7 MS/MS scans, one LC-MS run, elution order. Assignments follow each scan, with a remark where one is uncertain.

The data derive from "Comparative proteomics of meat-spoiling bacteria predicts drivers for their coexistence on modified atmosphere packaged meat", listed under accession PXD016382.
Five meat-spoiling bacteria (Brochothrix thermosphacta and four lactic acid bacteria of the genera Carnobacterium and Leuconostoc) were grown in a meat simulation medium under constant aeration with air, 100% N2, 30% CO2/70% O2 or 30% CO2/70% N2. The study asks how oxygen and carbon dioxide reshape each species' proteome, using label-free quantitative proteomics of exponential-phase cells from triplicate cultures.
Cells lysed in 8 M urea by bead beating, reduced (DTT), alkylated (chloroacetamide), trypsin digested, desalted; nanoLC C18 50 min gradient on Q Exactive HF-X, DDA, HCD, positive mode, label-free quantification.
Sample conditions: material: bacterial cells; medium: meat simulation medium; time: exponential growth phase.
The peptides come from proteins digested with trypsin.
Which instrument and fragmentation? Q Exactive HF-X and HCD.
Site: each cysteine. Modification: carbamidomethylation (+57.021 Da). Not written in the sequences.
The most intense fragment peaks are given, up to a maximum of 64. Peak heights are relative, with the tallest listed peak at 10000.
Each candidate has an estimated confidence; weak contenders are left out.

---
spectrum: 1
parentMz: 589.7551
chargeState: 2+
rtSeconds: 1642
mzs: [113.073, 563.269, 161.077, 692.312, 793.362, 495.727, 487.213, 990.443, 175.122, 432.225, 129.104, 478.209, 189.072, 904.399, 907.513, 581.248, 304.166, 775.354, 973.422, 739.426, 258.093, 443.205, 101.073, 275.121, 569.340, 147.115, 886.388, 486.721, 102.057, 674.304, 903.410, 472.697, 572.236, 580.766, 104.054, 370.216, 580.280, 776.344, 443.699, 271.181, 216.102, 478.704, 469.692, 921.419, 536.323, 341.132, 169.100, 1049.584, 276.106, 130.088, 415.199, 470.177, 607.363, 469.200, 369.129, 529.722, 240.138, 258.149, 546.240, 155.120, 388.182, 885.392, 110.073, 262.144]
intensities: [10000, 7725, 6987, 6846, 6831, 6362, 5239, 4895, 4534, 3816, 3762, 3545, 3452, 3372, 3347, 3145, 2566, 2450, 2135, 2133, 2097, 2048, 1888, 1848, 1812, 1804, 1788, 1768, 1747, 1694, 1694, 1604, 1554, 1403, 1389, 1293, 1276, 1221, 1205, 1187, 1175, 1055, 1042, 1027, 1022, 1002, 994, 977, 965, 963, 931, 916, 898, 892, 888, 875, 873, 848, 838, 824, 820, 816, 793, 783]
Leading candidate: GMSQT(-h2o)EMQER
Estimated confidence: 40%
Competing matches: GMS(-h2o)QTEMQER [30%]; other [30%]
Explained peaks (first sequence): 101.07: imm Q, 102.06: imm E, 104.05: imm M, 161.08: a2, 175.12: y1, 189.07: b2, 216.10: int SQ, 258.09: b3-H2O, 276.11: b3, 304.17: y2, 388.18: y6^2+, 415.20: y3-NH3, 432.23: y3, 443.21: y7-H2O^2+, 443.70: y7-NH3^2+, 470.18: b5-NH3, 486.72: y8-H2O^2+, 487.21: y8-NH3^2+, 495.73: y8^2+, 546.24: y4-NH3, 563.27: y4, 581.25: parent-NH3^2+, 674.30: y5-H2O, 692.31: y5, 775.35: y6, 886.39: y7-NH3, 903.41: y7, 973.42: y8-NH3, 990.44: y8

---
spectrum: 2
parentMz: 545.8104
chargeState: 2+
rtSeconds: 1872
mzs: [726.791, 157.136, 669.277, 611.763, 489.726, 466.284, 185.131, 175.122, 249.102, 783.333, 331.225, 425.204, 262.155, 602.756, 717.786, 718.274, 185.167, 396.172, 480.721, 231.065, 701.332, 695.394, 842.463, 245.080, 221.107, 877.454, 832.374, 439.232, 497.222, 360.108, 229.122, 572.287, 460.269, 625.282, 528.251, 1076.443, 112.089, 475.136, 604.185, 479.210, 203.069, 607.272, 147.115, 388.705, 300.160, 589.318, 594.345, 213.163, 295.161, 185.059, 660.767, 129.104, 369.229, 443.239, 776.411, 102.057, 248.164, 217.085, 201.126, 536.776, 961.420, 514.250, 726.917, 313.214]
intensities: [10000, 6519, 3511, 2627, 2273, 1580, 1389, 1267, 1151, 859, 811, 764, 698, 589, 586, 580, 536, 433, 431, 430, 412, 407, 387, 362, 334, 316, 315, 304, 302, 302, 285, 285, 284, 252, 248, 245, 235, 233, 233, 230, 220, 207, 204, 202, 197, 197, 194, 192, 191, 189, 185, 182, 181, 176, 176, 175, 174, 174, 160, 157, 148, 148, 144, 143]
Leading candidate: VLTHDYITK at M+1
Estimated confidence: 40%
Competing matches: other [60%]
Explained peaks: 129.10: y1-H2O, 147.12: y1, 185.17: a2, 213.16: b2, 248.16: y2, 388.71: y6^2+, 439.23: y7^2+, 776.41: y6, 877.45: y7

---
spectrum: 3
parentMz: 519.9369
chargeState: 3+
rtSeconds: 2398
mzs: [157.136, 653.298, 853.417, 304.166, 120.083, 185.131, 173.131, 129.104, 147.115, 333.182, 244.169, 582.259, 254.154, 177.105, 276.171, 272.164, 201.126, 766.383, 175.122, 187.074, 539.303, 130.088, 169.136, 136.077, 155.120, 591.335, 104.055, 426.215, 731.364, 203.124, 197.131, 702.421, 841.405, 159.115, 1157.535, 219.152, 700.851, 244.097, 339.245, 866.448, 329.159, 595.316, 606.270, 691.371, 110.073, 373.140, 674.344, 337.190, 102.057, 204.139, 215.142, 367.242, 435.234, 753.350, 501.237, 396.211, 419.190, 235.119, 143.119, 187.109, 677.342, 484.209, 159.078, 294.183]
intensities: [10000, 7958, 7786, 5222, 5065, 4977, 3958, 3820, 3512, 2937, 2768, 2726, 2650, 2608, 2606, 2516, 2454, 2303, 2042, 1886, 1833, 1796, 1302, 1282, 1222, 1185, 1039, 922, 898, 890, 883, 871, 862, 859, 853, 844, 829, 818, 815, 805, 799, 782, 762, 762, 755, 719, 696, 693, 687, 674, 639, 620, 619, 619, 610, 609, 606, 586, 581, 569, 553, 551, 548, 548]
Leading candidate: HPNQEFIQIDTSK at M+1
Estimated confidence: 25%
Competing matches: other [75%]
Explained peaks: 110.07: imm H, 120.08: imm F, 130.09: y1-NH3, 147.12: y1, 235.12: b2, 606.27: b5, 674.34: y6-NH3, 691.37: y6

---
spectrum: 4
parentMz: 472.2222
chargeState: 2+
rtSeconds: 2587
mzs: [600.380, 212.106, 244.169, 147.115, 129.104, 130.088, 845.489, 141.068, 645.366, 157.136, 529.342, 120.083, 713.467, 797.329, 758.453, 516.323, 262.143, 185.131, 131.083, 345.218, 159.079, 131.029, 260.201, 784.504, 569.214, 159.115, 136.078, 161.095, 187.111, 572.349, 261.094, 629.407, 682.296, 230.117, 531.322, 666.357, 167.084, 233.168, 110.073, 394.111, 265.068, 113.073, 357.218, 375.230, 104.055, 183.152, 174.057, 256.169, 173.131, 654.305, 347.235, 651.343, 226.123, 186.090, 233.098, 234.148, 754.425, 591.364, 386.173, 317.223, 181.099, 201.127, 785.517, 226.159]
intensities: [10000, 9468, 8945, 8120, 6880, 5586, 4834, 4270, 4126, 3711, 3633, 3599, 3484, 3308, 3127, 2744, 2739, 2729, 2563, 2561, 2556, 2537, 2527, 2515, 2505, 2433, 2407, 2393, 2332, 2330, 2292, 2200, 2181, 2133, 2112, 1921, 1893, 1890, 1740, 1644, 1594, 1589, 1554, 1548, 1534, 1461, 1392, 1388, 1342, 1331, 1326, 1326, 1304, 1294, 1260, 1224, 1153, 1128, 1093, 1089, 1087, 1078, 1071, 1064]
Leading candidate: M(ox)YE(-h2o)FLDK
Estimated confidence: 60%
Competing matches: other [40%]
Explained peaks: 104.06: imm M, 120.08: imm F, 129.10: y1-H2O, 130.09: y1-NH3, 136.08: imm Y, 147.12: y1, 262.14: y2, 357.22: y3-H2O, 375.23: y3, 569.21: b4, 654.31: a5, 682.30: b5, 797.33: b6

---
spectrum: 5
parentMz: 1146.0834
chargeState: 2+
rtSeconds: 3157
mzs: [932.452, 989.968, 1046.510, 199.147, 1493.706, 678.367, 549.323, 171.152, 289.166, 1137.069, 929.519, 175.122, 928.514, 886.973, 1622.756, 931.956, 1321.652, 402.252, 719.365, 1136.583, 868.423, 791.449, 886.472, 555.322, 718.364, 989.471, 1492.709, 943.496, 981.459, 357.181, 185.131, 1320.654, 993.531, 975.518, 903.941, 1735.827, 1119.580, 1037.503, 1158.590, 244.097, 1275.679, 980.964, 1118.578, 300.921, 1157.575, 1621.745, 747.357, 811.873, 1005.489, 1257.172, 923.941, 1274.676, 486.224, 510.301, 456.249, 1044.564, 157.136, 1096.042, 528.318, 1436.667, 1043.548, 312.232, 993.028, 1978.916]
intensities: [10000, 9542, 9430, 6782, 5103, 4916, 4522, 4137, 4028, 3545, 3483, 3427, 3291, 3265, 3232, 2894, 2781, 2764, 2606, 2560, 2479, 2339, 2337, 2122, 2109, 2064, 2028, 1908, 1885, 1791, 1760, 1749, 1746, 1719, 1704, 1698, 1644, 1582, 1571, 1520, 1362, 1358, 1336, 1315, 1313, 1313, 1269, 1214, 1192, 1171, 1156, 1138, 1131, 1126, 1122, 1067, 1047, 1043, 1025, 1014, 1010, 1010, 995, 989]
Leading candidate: VVLNGALEGDYN(deam)DHIEFINR at M+2
Estimated confidence: 45%
Competing matches: VVLN(deam)GALEGDYNDHIEFINR at M+2 [45%]
Explained peaks (first sequence): 171.15: a2, 175.12: y1, 199.15: b2, 289.17: y2, 312.23: b3, 402.25: y3, 549.32: y4, 678.37: y5, 791.45: y6, 811.87: y13^2+, 928.51: y7, 929.52: y7 isotope, 932.45: y16^2+, 989.47: y17^2+, 989.97: y17^2+ isotope, 1037.50: y18-NH3^2+, 1043.55: y8, 1436.67: y11, 1735.83: y14

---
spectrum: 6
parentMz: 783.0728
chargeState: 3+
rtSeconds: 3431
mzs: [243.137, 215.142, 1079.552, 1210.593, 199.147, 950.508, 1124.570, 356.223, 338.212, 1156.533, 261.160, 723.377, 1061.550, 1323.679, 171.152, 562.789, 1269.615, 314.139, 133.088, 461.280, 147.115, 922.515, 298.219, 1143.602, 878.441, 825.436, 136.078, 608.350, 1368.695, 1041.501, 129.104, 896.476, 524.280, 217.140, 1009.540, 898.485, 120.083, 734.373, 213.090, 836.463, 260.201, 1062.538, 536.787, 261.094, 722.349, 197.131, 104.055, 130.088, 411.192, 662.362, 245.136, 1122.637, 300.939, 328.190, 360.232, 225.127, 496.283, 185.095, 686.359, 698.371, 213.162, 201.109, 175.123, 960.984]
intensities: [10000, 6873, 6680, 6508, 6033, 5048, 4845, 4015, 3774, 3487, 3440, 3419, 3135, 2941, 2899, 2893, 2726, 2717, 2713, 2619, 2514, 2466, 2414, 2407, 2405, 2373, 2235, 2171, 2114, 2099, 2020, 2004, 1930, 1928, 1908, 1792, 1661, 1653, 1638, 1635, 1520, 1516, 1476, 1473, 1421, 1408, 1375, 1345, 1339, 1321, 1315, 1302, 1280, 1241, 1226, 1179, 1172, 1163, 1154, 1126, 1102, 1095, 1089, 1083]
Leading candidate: PDTLFGATYCVLSPEHALVEK
Estimated confidence: 85%
Competing matches: other [15%]
Precursor error: +17.0 ppm | Explained intensity: 15%
Explained peaks: 120.08: imm F, 129.10: y1-H2O, 130.09: y1-NH3, 136.08: imm Y, 147.12: y1, 185.10: a2, 213.09: b2, 314.14: b3, 878.44: y16-H2O^2+, 922.52: y8, 960.98: y17^2+, 1009.54: y9, 1122.64: y10

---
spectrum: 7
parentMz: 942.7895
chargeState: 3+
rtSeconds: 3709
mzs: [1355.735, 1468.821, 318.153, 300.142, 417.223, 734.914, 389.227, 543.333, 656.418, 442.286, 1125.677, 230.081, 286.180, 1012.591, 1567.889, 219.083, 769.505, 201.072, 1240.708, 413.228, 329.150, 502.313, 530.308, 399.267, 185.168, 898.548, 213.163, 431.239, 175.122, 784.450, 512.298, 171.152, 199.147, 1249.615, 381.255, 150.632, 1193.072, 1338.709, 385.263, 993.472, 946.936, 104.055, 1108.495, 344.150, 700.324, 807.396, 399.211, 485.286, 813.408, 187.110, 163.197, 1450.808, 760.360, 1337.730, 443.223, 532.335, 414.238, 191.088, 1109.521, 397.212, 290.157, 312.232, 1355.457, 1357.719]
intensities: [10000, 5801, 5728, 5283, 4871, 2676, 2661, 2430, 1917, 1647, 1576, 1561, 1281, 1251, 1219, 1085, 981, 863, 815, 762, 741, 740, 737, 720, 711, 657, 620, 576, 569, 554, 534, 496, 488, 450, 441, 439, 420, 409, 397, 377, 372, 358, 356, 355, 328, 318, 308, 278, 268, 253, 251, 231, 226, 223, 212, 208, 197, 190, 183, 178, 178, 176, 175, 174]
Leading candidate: NN(deam)VLLELHPGAGGTESQDWCDMLLR
Estimated confidence: 60%
Competing matches: N(deam)NVLLELHPGAGGTESQDWCDMLLR [25%]; other [15%]
Explained peaks (first sequence): 104.06: imm M, 175.12: y1, 230.08: b2, 329.15: b3, 532.34: y4, 807.40: y6, 946.94: y17^2+, 993.47: y7, 1193.07: y21^2+, 1249.62: y22^2+